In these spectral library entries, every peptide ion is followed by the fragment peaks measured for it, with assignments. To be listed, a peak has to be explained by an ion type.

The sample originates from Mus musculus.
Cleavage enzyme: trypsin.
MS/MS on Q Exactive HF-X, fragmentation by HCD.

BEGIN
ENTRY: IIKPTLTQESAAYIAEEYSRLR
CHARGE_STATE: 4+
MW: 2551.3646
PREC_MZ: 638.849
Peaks
(181.097 81) = int. PT-H2O
(199.109 100) = int. PT
(199.181 626) = a2
(227.176 226) = b2
(230.114 173) = int. TQ
(312.192 92) = int. PTL
(413.238 80) = int. PTLT
(512.265 266) = y8 2+
(568.806 362) = y9 2+
(650.338 527) = y10 2+
(685.856 678) = y11 2+
(721.375 535) = y12 2+
(764.891 999) = y13 2+
(829.413 837) = y14 2+
(935.457 157) = y7-NH3
(943.966 202) = y16 2+
(1000.512 111) = y17 2+
(1006.495 207) = y8-NH3
(1023.522 125) = y8
(1099.554 185) = y19 2+
END
Reliability: 99%

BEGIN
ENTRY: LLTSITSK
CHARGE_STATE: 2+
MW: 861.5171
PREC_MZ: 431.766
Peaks
(84.081 165) = imm(K-NH3)
(86.097 999) = imm(L/I)
(129.103 276) = y1-H2O
(147.113 127) = y1
(199.181 247) = a2
(201.124 37) = int. SI
(227.176 54) = b2
(234.145 54) = y2
(335.193 55) = y3
(619.333 30) = y6-NH3
(636.356 111) = y6
(732.421 16) = y7-NH3
END
Reliability: 99%

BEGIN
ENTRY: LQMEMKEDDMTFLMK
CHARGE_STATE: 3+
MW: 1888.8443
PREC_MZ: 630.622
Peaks
(130.087 383) = y1-NH3
(147.113 768) = y1
(225.124 471) = b2-NH3
(233.095 347) = int. MT
(242.150 999) = b2
(260.143 404) = y2-H2O
(261.091 600) = int. ME
(278.153 748) = y2
(391.238 365) = y3
(538.306 280) = y4
(639.356 298) = y5
(694.814 328) = y11 2+
(750.331 208) = y12-H2O 2+
(770.394 284) = y6
(824.857 537) = y13 2+
(880.372 417) = y14-NH3 2+
(1000.445 387) = y8
(1129.488 606) = y9
(1257.580 240) = y10
END
Reliability: 99%

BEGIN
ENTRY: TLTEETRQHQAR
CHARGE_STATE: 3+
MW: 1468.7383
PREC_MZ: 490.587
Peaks
(175.119 178) = y1
(187.145 999) = a2
(203.103 22) = int. TE-CO
(215.139 158) = b2
(231.098 21) = int. TE
(246.157 24) = y2
(316.186 16) = b3
(374.213 16) = y3
(448.745 124) = y7 2+
(511.275 22) = y4
(513.265 88) = y8 2+
(577.786 129) = y9 2+
(619.801 82) = y10-NH3 2+
(628.311 954) = y10 2+
(684.854 58) = y11 2+
END
Reliability: 99%

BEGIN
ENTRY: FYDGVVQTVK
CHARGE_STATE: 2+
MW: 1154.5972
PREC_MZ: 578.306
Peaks
(84.045 87) = imm(Q-NH3)
(84.081 225) = imm(K-NH3)
(120.081 999) = imm(F)
(129.102 392) = y1-H2O
(136.076 692) = imm(Y)
(272.123 59) = int. DGV
(283.144 471) = a2
(347.230 57) = y3
(475.287 50) = y4
(574.358 76) = y5
(730.445 96) = y7
(845.474 224) = y8
(1008.540 49) = y9
END
Reliability: 99%